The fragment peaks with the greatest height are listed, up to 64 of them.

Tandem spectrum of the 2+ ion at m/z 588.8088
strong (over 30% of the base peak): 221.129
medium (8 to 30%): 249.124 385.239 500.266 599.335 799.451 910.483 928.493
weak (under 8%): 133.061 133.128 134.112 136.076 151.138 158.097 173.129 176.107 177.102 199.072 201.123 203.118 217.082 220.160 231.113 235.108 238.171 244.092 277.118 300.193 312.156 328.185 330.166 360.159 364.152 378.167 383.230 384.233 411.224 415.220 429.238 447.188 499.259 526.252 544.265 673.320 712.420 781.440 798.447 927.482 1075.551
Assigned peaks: 151.138 (y1 +K(+4)) | 238.171 (y2 +S) | 385.239 (y3 +F) | 500.266 (y4 +D) | 599.335 (y5 +V) | 712.420 (y6 +L) | 799.451 (y7 +S) | 928.493 (y8 +E) | 249.124 (b2 +TF) | 378.167 (b3 +E) | 133.128 (y1-H2O) | 134.112 (y1-NH3) | 220.160 (y2-H2O) | 781.440 (y7-H2O) | 910.483 (y8-H2O) | 231.113 (b2-H2O) | 360.159 (b3-H2O) | 447.188 (b4-H2O) | 221.129 (a2) | 173.129 (int(SL-CO)) | 199.072 (int(ES-H2O)) | 201.123 (int(SL)) | 217.082 (int(ES)) | 235.108 (int(FS)) | 277.118 (int(FE)) | 300.193 (int(SLV)) | 312.156 (int(ESL-H2O)) | 328.185 (int(LVD)) | 330.166 (int(ESL)) | 364.152 (int(FES)) | 415.220 (int(SLVD)) | 429.238 (int(ESLV))
Candidate peptides:
1) TFESLVDFSK(+4) [high]
PTMs: a SILAC label on K10
Elemental formula: C54H77[2H]4N11O18
Mass error: +1.6 ppm
Explained intensity: 89%
Organism: Homo sapiens
Observed mass: 1175.603 Da
Stretches of unproven order: T1-F2

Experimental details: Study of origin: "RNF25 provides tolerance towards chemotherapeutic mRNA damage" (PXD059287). The sample analysed here came from Homo sapiens. The sample: strain: HAP1; material: cells; dose: 5 µM; time: 4 hours; extract: diGly (ubiquitin remnant) peptide enrichment. The proteins underwent trypsin digestion. Mass spectrometer: Q Exactive Plus. Fragmentation method: HCD.